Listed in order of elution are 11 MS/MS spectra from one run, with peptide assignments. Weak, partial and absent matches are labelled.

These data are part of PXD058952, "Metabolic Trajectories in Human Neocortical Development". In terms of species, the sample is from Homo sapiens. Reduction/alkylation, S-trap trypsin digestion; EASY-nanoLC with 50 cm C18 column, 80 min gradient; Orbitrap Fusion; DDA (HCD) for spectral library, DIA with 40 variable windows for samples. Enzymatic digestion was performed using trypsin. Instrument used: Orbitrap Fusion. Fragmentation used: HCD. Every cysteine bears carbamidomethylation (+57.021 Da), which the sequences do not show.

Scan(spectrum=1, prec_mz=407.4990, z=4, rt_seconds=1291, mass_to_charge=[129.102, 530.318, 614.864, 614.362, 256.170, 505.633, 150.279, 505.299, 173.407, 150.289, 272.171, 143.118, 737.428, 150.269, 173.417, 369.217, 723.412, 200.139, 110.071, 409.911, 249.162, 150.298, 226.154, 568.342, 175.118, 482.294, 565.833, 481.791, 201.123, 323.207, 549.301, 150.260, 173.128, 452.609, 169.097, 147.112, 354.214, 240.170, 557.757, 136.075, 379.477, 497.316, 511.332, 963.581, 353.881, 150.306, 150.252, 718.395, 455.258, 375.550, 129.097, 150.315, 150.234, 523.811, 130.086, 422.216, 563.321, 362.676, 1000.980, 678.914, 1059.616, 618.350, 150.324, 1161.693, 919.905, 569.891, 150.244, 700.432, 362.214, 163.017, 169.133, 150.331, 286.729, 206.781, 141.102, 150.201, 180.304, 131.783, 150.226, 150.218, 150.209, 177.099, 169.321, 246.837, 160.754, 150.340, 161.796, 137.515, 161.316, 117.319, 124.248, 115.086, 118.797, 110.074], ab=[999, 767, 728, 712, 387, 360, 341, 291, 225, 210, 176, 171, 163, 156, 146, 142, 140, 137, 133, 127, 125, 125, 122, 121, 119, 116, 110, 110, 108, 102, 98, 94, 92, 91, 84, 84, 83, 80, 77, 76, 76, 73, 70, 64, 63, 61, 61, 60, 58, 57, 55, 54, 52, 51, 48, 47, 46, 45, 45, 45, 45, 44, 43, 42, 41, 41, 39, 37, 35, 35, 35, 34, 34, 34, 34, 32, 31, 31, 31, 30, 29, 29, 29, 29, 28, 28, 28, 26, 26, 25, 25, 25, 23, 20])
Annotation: none
Interpretation: no reliable match

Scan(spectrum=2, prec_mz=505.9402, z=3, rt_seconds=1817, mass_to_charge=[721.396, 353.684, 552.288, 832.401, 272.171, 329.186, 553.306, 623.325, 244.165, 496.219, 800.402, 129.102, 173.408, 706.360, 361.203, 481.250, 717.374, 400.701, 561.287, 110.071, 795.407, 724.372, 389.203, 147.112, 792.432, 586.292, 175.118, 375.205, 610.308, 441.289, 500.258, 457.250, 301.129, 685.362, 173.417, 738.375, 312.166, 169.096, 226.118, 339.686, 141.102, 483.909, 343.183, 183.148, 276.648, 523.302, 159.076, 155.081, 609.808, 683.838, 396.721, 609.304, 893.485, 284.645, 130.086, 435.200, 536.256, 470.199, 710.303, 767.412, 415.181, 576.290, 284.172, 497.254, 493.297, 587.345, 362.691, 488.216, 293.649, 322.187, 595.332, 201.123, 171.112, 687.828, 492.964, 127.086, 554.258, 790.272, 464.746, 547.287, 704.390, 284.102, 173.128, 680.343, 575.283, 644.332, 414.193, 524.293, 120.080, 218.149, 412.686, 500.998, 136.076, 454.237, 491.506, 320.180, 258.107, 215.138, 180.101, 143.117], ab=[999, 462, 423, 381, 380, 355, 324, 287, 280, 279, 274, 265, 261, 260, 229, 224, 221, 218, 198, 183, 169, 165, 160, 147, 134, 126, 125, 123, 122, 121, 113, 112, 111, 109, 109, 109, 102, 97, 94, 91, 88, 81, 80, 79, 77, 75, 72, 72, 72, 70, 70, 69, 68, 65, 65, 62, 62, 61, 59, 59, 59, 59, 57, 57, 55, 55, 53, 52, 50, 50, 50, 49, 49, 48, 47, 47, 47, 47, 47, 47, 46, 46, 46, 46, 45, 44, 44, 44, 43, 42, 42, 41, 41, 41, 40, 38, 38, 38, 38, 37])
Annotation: none
Interpretation: not identified

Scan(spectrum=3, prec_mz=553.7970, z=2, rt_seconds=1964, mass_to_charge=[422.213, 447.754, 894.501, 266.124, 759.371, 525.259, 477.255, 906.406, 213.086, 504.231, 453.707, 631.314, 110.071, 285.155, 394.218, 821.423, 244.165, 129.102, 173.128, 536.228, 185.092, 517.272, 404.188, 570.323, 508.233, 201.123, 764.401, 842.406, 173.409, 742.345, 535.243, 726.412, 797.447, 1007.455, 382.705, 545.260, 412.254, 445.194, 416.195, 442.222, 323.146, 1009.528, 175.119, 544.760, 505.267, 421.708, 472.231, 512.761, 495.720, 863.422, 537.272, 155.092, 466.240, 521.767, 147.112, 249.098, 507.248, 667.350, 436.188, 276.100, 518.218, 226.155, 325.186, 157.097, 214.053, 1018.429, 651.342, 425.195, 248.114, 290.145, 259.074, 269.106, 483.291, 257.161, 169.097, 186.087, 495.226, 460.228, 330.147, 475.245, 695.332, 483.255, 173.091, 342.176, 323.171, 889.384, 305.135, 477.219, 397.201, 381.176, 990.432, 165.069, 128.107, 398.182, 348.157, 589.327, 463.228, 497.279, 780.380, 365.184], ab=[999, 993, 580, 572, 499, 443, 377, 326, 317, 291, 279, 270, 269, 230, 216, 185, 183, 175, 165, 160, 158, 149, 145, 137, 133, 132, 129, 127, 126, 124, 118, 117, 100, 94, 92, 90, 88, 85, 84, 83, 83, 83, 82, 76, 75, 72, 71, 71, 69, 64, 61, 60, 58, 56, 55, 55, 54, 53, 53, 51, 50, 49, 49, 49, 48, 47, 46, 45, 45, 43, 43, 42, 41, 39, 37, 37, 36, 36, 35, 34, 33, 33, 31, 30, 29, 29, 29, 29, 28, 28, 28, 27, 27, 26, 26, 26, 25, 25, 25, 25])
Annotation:
* 129.102 = y1-18
* 147.112 = y1
* 185.092 = a2
* 213.086 = b2
* 226.155 = y2-18
* 244.165 = y2
* 325.186 = int PAK[+27.9949]
* 381.176 = b4
* 412.254 = y4
* 447.754 = y9^2+
* 472.231 = b10-17^2+
* 483.255 = int PAK[+27.9949]SA
* 483.291 = y5
* 505.267 = y10^2+
* 570.323 = y6
* 695.332 = b7
* 726.412 = y7
* 797.447 = y8
* 863.422 = b9
* 894.501 = y9
* 1009.528 = y10
Interpretation: PDPAK[+27.9949]SAPAPK
Match probability: 90%

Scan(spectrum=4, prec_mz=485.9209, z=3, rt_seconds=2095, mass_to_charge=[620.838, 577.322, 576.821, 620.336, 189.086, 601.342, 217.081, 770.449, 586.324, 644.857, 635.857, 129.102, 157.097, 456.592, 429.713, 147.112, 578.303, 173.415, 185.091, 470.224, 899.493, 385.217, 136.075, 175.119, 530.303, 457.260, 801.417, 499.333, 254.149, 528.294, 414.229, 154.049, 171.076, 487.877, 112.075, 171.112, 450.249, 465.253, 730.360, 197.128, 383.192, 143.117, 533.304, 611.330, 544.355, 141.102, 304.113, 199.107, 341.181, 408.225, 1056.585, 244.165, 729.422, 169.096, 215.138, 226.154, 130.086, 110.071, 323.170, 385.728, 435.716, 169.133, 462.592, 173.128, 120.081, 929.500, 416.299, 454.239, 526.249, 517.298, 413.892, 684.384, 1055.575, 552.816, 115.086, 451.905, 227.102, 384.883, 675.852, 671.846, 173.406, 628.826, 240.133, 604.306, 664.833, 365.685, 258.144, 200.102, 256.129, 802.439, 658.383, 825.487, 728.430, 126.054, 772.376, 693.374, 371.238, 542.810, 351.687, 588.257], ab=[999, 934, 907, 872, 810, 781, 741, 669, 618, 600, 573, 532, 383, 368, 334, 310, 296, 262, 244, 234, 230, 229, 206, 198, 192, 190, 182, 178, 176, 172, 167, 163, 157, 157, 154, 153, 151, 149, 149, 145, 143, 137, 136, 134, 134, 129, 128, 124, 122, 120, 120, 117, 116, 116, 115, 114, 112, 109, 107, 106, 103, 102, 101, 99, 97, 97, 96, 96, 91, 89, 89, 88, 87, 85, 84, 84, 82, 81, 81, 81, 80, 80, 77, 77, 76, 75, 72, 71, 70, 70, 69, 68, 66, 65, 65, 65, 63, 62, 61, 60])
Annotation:
* 129.102 = y1-18
* 130.086 = y1-17
* 147.112 = y1
* 189.086 = a2
* 217.081 = b2
* 304.113 = b3
* 323.170 = int SPK[+27.9949]-18
* 341.181 = int SPK[+27.9949]
* 383.192 = int PK[+27.9949]E
* 384.883 = y9^3+
* 385.728 = y6^2+
* 413.892 = y10^3+
* 416.299 = y3
* 450.249 = y7^2+
* 470.224 = int ESPK[+27.9949]
* 528.294 = y8^2+
* 544.355 = y4
* 576.821 = y9^2+
* 577.322 = y9^2+ isotope
* 611.330 = y10-18^2+
* 620.336 = y10^2+
* 620.838 = y10^2+ isotope
* 675.852 = y11-18^2+
* 770.449 = y6
* 899.493 = y7
* 1055.575 = y8
Interpretation: SESPK[+27.9949]EPEQLRK
Match probability: 90%

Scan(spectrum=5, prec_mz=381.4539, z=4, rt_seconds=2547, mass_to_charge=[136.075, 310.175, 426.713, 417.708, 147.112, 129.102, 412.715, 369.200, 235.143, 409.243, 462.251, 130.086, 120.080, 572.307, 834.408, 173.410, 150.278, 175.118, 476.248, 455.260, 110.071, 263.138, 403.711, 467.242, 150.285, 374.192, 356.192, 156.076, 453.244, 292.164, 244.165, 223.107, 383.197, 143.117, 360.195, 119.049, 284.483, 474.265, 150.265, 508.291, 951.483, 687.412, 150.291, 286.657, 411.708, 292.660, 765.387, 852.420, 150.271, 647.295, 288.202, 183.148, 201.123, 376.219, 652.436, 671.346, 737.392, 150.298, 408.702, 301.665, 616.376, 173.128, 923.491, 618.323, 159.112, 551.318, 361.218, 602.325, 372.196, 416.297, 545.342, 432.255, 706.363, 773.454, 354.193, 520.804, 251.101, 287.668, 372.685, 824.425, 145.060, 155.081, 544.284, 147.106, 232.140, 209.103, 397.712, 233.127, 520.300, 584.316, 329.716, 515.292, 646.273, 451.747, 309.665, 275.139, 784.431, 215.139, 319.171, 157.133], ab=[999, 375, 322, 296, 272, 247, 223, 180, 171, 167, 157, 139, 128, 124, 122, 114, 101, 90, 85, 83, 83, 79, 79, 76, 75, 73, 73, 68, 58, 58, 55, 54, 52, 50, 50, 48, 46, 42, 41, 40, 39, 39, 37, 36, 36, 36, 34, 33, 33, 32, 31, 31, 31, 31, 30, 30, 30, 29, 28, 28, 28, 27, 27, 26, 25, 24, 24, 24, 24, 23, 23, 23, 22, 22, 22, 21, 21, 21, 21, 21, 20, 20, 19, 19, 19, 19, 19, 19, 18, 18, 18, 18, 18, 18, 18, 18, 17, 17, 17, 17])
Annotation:
* 129.102 = y1-18
* 130.086 = y1-17
* 136.075 = immonium Y
* 147.112 = y1
* 223.107 = int SY-28
* 235.143 = int VY-28
* 251.101 = int SY
* 263.138 = int VY
* 286.657 = y4^2+
* 292.164 = y2-18
* 292.660 = b5-18^2+
* 301.665 = b5^2+
* 310.175 = y2
* 374.192 = b6-18^2+
* 383.197 = b6^2+
* 409.243 = y3
* 417.708 = b7-18^2+
* 426.713 = b7^2+
* 467.242 = b8-18^2+
* 476.248 = b8^2+
* 515.292 = b4
* 572.307 = y4
* 584.316 = b5-18
* 602.325 = b5
* 737.392 = a6
* 765.387 = b6
* 824.425 = a7
* 834.408 = b7-18
* 852.420 = b7
* 923.491 = a8
* 951.483 = b8
Interpretation: SRK[+14.0157]ESYSVYVYK
Match probability: 60%
Runners-up: SR[+14.0157]KESYSVYVYK, probability 20%; SRKE[+14.0157]SYSVYVYK, probability 10%
The doubt is over which residue is modified.

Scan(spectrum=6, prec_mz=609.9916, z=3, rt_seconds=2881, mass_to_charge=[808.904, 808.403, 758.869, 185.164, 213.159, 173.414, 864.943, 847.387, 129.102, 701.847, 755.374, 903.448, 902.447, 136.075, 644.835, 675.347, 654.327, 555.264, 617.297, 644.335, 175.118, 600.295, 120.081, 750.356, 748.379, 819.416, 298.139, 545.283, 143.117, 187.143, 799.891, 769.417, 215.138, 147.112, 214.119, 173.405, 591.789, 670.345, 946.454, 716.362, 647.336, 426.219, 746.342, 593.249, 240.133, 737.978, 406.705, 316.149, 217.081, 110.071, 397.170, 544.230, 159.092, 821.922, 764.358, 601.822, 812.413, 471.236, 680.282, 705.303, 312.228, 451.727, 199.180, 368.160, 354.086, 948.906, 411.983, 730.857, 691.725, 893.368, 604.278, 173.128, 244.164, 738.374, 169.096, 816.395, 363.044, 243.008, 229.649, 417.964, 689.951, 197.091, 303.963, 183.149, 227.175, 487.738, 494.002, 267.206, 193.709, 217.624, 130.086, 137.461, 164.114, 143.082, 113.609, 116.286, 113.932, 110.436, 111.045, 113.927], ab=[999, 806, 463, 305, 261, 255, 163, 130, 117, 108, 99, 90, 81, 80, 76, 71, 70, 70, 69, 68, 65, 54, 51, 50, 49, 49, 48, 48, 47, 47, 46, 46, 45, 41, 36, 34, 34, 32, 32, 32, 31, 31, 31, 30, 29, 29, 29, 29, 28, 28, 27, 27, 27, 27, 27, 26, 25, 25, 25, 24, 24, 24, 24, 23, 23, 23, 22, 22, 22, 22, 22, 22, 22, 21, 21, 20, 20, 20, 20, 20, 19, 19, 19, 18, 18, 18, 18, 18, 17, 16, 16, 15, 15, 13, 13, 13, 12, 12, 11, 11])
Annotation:
* 175.118 = y1
* 185.164 = a2
* 213.159 = b2
* 214.119 = int VN
* 312.228 = b3
* 617.297 = y5
* 644.335 = y11^2+
* 644.835 = y11^2+ isotope
* 701.847 = y12^2+
* 746.342 = y6
* 750.356 = y13-17^2+
* 758.869 = y13^2+
* 799.891 = y14-17^2+
* 808.403 = y14^2+
* 808.904 = y14^2+ isotope
* 847.387 = y7
* 864.943 = y15^2+
* 946.454 = y8
Interpretation: VLVNDAQK[+14.0157]VTEGQQER
Match probability: 85%

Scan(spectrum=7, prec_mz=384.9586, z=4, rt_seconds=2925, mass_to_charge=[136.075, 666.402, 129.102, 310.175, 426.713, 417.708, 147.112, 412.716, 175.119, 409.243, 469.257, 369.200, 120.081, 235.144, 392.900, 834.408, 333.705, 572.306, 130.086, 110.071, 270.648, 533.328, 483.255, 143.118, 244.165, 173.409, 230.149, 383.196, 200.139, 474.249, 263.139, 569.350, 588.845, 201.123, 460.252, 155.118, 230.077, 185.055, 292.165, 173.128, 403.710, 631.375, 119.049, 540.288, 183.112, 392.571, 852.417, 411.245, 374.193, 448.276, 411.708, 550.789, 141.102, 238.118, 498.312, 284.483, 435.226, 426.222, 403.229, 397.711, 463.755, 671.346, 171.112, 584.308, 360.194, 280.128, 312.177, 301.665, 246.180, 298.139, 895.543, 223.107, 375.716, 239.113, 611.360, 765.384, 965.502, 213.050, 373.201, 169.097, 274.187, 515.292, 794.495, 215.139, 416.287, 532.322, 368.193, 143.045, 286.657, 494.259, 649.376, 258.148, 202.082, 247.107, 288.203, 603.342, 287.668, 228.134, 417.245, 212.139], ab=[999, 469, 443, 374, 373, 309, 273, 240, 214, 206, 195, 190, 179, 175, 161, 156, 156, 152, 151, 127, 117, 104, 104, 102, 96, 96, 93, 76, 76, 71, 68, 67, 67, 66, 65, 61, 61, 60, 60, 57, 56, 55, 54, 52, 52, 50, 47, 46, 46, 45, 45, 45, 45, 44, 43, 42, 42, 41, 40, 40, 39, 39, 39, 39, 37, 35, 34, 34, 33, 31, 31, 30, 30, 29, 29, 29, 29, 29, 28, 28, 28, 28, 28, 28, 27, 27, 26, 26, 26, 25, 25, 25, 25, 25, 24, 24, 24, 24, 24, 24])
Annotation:
* 129.102 = y1-18
* 130.086 = y1-17
* 136.075 = immonium Y
* 147.112 = y1
* 258.148 = b4^2+
* 286.657 = y4^2+
* 292.165 = y2-18
* 301.665 = b5^2+
* 310.175 = y2
* 374.193 = b6-18^2+
* 383.196 = b6^2+
* 409.243 = y3
* 417.708 = b7-18^2+
* 426.713 = b7^2+
* 474.249 = b8-18^2+
* 483.255 = b8^2+
* 515.292 = b4
* 572.306 = y4
* 584.308 = b5-18
* 765.384 = b6
* 834.408 = b7-18
* 852.417 = b7
* 965.502 = b8
Interpretation: SRK[+14.0157]ESYSIYVYK
Match probability: 60%
Runners-up: SR[+14.0157]KESYSIYVYK, probability 20%; SRKE[+14.0157]SYSIYVYK, probability 10%
The doubt is over which residue is modified.

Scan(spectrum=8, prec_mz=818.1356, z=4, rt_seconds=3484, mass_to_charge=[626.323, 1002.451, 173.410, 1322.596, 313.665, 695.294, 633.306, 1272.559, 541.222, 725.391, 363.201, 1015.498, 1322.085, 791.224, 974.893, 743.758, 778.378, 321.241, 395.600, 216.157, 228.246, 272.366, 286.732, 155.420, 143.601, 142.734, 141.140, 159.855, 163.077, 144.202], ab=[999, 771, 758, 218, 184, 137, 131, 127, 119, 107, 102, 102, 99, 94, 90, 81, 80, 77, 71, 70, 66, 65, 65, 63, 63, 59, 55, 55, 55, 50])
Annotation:
* 313.665 = y6^2+
* 363.201 = y7^2+
* 541.222 = int PAGGEE
* 626.323 = y6
* 633.306 = y13^2+
* 725.391 = y7
* 1002.451 = b19^2+
* 1272.559 = b25^2+
* 1322.085 = b26^2+
* 1322.596 = b26^2+ isotope
Interpretation: AAREPEEPSQDAPRDPAGEPAGGEEVPAPADR via the M+1 peak
Match probability: 60%

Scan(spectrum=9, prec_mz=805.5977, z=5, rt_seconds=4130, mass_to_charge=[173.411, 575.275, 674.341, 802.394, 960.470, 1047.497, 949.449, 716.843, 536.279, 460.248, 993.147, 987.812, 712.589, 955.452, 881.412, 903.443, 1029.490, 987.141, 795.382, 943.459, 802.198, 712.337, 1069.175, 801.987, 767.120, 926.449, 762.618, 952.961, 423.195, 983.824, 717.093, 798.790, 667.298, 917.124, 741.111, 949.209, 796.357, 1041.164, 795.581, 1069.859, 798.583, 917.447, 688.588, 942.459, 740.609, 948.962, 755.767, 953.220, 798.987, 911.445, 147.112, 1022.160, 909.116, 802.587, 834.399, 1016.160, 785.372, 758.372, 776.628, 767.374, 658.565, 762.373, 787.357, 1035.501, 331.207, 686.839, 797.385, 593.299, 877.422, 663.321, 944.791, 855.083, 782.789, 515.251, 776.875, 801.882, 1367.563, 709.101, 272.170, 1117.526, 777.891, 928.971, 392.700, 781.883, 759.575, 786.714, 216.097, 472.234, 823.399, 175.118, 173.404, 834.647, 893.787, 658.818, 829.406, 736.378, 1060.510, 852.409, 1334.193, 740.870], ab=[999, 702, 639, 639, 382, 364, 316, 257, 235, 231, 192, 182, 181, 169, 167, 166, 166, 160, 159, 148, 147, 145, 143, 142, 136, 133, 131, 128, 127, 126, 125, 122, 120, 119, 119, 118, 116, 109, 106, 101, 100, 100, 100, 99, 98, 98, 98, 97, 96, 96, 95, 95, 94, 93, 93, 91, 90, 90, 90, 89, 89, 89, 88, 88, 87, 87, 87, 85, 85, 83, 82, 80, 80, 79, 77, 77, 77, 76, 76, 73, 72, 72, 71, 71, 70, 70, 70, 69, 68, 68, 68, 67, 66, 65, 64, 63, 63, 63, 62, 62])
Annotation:
* 175.118 = y1
* 216.097 = b3
* 331.207 = y3
* 392.700 = y7-18^2+
* 423.195 = b6-18
* 460.248 = y4
* 515.251 = y10-18^2+
* 575.275 = y5
* 667.298 = b14^2+
* 674.341 = y6
* 785.372 = y7-17
* 786.714 = b23^3+
* 801.987 = p-18^5+
* 802.394 = y7
* 829.406 = b24^3+
* 877.422 = b26^3+
* 881.412 = b11-98
* 903.443 = y8
* 926.449 = b27^3+
* 942.459 = y9-18
* 955.452 = b28^3+
* 960.470 = y9
* 993.147 = b29^3+
* 1022.160 = b30^3+
* 1029.490 = y10-18
* 1041.164 = b31^3+
* 1047.497 = y10
* 1117.526 = b33^3+
Interpretation: GGTPAGSARGS[+79.9663]PTRPNPPVRNLHQSGFSLSGTQVDEGVR
Match probability: 65%
Runners-up: GGTPAGS[+79.9663]ARGSPTRPNPPVRNLHQSGFSLSGTQVDEGVR, probability 10%; GGT[+79.9663]PAGSARGSPTRPNPPVRNLHQSGFSLSGTQVDEGVR, probability 5%
The doubt is over which residue is modified.

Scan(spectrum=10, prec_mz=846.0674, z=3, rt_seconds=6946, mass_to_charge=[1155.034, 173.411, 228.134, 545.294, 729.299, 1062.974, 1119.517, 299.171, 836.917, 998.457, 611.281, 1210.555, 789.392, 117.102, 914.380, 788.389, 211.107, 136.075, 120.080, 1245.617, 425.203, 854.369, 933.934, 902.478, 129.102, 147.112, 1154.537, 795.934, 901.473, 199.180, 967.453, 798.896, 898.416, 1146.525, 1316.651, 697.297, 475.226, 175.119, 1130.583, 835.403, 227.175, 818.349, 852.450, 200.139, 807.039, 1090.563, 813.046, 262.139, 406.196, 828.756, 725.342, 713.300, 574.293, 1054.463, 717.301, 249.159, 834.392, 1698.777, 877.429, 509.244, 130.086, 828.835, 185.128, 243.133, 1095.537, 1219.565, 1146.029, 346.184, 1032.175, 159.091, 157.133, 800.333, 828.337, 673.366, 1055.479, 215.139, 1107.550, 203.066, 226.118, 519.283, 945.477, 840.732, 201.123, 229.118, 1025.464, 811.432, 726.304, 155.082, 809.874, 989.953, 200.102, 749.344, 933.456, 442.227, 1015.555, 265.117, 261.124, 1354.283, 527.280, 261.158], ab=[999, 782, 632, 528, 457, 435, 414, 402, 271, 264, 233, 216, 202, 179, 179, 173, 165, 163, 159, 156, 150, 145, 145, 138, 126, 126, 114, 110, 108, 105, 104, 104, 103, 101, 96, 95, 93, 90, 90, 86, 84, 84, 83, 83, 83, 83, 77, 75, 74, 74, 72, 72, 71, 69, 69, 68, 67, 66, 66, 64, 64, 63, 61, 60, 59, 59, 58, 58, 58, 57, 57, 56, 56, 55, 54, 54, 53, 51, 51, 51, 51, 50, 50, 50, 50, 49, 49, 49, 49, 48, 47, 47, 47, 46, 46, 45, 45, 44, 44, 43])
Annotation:
* 129.102 = y1-18
* 130.086 = y1-17
* 136.075 = immonium Y
* 147.112 = y1
* 157.133 = int AL-28
* 159.091 = immonium W
* 185.128 = int AL
* 200.102 = int QA
* 200.139 = a2
* 201.123 = int DL-28
* 211.107 = b2-17
* 215.139 = int LE-28
* 228.134 = b2
* 229.118 = int DL
* 243.133 = int LE
* 262.139 = y2
* 299.171 = b3
* 425.203 = y3
* 442.227 = int QALE
* 475.226 = y7-18^2+
* 611.281 = y4
* 726.304 = y5
* 813.046 = y20^3+
* 854.369 = y6
* 898.416 = y14^2+
* 933.934 = y15^2+
* 967.453 = y7
* 989.953 = y16-17^2+
* 998.457 = y16^2+
* 1054.463 = y17-17^2+
* 1062.974 = y17^2+
* 1095.537 = y8
* 1119.517 = y18^2+
* 1146.029 = y19-18^2+
* 1146.525 = y19-17^2+
* 1155.034 = y19^2+
* 1210.555 = y9
Interpretation: VQALEEANNDLEN[+0.9840]KIQDWYDK
Match probability: 85%
Runners-up: VQALEEANN[+0.9840]DLENKIQDWYDK, probability 5%; VQALEEAN[+0.9840]NDLENKIQDWYDK, probability 5%
The doubt is over which residue is modified.

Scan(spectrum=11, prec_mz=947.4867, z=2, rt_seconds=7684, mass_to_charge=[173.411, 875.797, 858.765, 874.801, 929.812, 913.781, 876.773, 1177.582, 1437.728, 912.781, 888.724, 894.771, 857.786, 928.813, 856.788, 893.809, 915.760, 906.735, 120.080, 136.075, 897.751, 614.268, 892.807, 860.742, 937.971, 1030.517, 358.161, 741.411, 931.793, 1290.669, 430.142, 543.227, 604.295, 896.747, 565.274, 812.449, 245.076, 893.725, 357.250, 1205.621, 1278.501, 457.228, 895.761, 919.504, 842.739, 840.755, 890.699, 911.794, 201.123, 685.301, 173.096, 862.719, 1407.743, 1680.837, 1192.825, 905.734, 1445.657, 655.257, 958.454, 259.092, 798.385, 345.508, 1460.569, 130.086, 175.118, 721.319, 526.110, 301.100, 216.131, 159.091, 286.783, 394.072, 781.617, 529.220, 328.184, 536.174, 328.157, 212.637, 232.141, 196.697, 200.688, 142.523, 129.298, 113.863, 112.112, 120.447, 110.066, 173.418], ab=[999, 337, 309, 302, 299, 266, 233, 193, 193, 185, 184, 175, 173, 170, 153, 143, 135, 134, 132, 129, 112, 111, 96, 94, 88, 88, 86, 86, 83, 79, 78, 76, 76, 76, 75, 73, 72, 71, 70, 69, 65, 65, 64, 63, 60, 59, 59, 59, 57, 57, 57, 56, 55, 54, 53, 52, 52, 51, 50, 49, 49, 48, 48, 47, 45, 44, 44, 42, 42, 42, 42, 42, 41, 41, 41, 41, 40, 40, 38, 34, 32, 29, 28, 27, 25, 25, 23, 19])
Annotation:
* 120.080 = immonium F
* 130.086 = y1-17
* 159.091 = immonium W
* 245.076 = b2
* 357.250 = y3
* 358.161 = b3
* 457.228 = b4
* 604.295 = b5
* 741.411 = y7
* 812.449 = y8
* 1030.517 = y9
* 1177.582 = y10
* 1290.669 = y11
* 1437.728 = y12
Interpretation: EDLVFIFW[+31.9898]APESAPLK
Match probability: 40%